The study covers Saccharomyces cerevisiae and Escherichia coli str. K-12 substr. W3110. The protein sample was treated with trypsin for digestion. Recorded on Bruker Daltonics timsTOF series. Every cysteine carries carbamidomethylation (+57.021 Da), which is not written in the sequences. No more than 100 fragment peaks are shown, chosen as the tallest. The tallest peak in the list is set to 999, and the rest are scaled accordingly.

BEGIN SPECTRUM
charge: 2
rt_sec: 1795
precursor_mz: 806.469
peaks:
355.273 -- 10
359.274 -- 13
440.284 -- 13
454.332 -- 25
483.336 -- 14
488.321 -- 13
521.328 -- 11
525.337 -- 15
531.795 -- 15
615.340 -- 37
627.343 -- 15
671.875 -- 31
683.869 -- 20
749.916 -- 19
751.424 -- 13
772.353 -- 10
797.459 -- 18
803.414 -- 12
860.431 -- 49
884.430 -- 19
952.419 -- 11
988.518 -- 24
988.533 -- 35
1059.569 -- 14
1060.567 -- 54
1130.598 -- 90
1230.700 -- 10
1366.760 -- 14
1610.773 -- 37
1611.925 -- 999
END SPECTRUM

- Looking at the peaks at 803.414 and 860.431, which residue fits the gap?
  Spacing 57.017 -> glycine (G), residue mass 57.021.

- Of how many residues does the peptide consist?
  Residues: 16.

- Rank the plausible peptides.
  IGVLVAAKGADEELVK 0.99

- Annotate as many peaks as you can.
  615.340 -> y12 2+, 627.343 -> b13 2+, 671.875 -> y13 2+, 683.869 -> b14 2+, 749.916 -> y15 2+, 797.459 -> precursor-H2O 2+, 803.414 -> y7, 860.431 -> y8, 988.533 -> y9, 1059.569 -> y10, 1130.598 -> y11, 1366.760 -> b14, 1611.925 -> precursor

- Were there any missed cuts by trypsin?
  1, on the C-terminal side of K8.

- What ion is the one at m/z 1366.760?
  What appears at m/z 1366.760 is b14, namely the first 14 residues (IGVLVAAKGADEEL), charge 1+.

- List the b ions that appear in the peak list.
  b13 and b14.

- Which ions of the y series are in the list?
  y7, y8, y9, y10, y11, y12, y13 and y15.